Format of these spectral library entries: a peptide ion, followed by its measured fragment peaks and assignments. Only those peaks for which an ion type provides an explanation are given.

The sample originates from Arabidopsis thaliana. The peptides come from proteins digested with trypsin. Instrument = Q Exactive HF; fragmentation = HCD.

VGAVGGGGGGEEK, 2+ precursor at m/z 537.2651
747.331 : 0.825 = y9
690.305 : 0.245 = y8
519.240 : 0.060 = y5
276.154 : 0.061 = y2
258.144 : 0.101 = y2-H2O
228.135 : 0.925 = b3
187.070 : 0.071 = internal-GE
157.097 : 1.000 = b2
147.113 : 0.091 = y1
129.102 : 0.111 = a2
84.081 : 0.065 = imm. K-NH3
Posterior probability: 0.99

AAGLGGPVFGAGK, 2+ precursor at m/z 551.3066
789.427 : 0.242 = y9
732.409 : 0.048 = y8
675.384 : 0.102 = y7
578.331 : 0.026 = y6
479.260 : 0.209 = y5
472.260 : 0.032 = internal-PVFGA
332.193 : 0.195 = y4
311.172 : 0.028 = internal-GGPV
254.152 : 0.029 = internal-GPV
228.136 : 0.025 = internal-GLG
212.103 : 0.027 = internal-GGP
204.135 : 0.168 = y2
200.103 : 0.286 = b3
197.129 : 0.104 = internal-PV
186.124 : 0.097 = y2-H2O
171.113 : 0.087 = internal-GL
169.134 : 0.277 = internal-PV-CO
155.082 : 0.043 = internal-GP
147.113 : 0.134 = y1
143.118 : 0.337 = internal-GL-CO
143.082 : 0.220 = b2
130.086 : 0.104 = y1-NH3
129.103 : 0.325 = y1-H2O
127.087 : 0.043 = internal-GP-CO
120.081 : 0.245 = imm. F
115.087 : 0.287 = a2
86.097 : 1.000 = imm. L/I
84.082 : 0.283 = imm. K-NH3
Posterior probability: 0.99

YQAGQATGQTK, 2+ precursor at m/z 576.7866
861.438 : 0.138 = y9
605.326 : 0.139 = y6
534.284 : 0.113 = y5
433.240 : 0.065 = y4
292.130 : 0.161 = b2
275.102 : 0.050 = b2-NH3
248.161 : 0.132 = y2
186.088 : 0.038 = internal-GQ
147.113 : 0.057 = y1
136.076 : 1.000 = imm. Y
130.087 : 0.043 = y1-NH3
129.103 : 0.081 = y1-H2O
101.072 : 0.062 = imm. Q
84.082 : 0.058 = imm. K-NH3
Posterior probability: 0.99